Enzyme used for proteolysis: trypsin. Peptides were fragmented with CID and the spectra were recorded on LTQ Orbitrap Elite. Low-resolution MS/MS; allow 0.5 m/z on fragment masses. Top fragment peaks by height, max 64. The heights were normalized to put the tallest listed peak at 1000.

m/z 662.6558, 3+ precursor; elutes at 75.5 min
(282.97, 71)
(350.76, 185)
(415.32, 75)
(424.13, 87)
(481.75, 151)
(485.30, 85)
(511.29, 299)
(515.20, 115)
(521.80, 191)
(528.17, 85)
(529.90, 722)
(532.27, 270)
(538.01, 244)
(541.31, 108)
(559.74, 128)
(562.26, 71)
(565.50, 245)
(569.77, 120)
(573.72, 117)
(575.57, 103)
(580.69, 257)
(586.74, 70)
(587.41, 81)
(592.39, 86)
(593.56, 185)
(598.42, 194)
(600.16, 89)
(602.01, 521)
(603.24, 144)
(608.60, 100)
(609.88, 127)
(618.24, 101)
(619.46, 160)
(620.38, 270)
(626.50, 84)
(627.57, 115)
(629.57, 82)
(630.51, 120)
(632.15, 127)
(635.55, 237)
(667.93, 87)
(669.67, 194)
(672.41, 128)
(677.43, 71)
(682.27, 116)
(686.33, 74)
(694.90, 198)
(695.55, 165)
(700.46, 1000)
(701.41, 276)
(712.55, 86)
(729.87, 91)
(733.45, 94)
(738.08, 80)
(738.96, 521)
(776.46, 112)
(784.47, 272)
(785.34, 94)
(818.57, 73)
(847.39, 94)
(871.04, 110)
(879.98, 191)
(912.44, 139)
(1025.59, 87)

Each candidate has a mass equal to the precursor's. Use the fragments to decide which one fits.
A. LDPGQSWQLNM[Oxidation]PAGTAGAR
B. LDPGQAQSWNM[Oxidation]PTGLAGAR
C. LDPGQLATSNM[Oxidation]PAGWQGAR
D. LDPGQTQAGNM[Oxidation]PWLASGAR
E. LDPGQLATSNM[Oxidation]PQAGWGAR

Chosen: A (LDPGQSWQLNM[Oxidation]PAGTAGAR). Matching the b and y ions to the spectrum gives 15 for A, 2 for B, 4 for C, 3 for D and 4 for E.

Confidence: 99%
Identified fragments:
700.46 y8
602.01 y12++
511.29 b5
701.41 y8 isotope
784.47 b7
532.27 y6
538.01 y11++
694.90 y13++
598.42 b6
912.44 b8
847.39 y9
785.34 b7 isotope
1025.59 b9
415.32 y9-H2O++